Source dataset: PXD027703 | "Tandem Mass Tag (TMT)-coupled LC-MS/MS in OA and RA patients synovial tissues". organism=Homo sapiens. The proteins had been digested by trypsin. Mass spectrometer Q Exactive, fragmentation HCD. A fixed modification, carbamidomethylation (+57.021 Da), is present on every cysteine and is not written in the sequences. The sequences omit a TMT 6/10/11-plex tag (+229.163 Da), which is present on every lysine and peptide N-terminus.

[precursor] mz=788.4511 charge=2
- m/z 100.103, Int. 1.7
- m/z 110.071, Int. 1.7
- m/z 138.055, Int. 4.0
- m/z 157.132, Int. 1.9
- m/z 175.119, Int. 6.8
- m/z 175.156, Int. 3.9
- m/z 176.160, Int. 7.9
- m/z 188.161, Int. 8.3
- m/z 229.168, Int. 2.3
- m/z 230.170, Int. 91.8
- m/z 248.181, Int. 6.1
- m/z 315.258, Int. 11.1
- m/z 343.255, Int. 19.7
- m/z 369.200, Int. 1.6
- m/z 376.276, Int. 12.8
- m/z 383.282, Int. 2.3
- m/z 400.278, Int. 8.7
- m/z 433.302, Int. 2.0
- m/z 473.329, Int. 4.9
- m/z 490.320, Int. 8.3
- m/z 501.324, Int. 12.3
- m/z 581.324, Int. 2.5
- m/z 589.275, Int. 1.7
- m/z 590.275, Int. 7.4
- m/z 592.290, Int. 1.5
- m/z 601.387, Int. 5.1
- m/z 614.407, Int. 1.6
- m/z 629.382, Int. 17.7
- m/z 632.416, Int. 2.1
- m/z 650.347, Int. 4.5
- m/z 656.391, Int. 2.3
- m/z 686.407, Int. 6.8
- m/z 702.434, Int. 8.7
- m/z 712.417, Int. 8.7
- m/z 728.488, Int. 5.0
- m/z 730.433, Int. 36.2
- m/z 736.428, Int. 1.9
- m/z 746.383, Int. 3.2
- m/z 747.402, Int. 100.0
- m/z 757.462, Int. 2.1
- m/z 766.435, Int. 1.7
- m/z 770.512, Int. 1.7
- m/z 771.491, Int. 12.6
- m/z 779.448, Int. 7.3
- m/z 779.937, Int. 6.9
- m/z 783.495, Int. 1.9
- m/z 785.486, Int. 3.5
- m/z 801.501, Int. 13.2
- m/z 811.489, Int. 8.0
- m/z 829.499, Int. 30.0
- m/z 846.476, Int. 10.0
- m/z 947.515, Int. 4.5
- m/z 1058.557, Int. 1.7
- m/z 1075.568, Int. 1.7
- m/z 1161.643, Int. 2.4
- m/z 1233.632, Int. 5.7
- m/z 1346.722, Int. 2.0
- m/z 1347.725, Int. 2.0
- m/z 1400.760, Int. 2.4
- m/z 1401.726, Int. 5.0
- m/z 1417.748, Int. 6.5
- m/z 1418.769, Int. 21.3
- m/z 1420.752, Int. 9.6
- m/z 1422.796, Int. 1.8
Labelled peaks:
ion	m/z
y4	747.40
whole tag	230.17
b5	730.43
b6	829.50
b1	343.26
b4	629.38
a6	801.50
y1	376.28
b3	501.32
a1	315.26
y5	846.48
a5	702.43
b5-H2O	712.42
b2	400.28
y2	490.32
b6-H2O	811.49
prec-H2O 2+	779.45
prec-NH3 2+	779.94
y9	1233.63
a4	601.39
a3	473.33
y3	650.35
y6	947.52
y7	1075.57
y7-NH3	1058.56
Rank 1: LGTQTVPCNK
Confidence: 99%
Mods: only the fixed ones
Molecular formula: C62[13C]8H120N16[15N]2O20S
Theoretical neutral mass: 1574.8856 Da
Error: +1.3 ppm
Explained intensity: 73%
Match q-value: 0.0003
Observed mass: 1574.888 Da
Residues whose order the peaks leave open: none